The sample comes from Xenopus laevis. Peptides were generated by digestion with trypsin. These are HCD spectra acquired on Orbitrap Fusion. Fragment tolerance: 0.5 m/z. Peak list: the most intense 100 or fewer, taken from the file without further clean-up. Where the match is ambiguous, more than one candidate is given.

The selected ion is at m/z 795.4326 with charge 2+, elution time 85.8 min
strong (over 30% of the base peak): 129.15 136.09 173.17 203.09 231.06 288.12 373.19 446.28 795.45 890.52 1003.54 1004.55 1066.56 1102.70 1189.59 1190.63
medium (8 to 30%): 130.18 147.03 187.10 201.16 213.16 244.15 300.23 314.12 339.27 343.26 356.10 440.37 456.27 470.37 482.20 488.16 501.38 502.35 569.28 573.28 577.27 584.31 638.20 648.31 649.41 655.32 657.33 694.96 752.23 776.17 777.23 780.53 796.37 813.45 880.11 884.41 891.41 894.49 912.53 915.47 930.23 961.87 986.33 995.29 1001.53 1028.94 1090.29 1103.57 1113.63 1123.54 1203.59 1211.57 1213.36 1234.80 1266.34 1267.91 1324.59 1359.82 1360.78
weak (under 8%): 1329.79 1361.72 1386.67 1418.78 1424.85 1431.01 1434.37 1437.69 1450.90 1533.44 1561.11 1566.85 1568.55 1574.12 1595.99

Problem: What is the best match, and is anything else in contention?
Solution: {"TEGLSVLNQAMSVIK": "confident"}

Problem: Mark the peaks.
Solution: 129.15 (y1-H2O+), 147.03 (y1+), 203.09 (a2+), 231.06 (b2+), 288.12 (b3+), 373.19 (a4+), 446.28 (y4+), 488.16 (b5+), 569.28 (b6-H2O+), 577.27 (y5+), 648.31 (y6+), 649.41 (y6+ iso1), 890.52 (y8+), 891.41 (y8+ iso1), 1003.54 (y9+), 1004.55 (y9+ iso1), 1102.70 (y10+), 1103.57 (y10+ iso1), 1189.59 (y11+), 1190.63 (y11+ iso1), 1203.59 (a12+), 1359.82 (y13+), 1360.78 (y13+ iso1)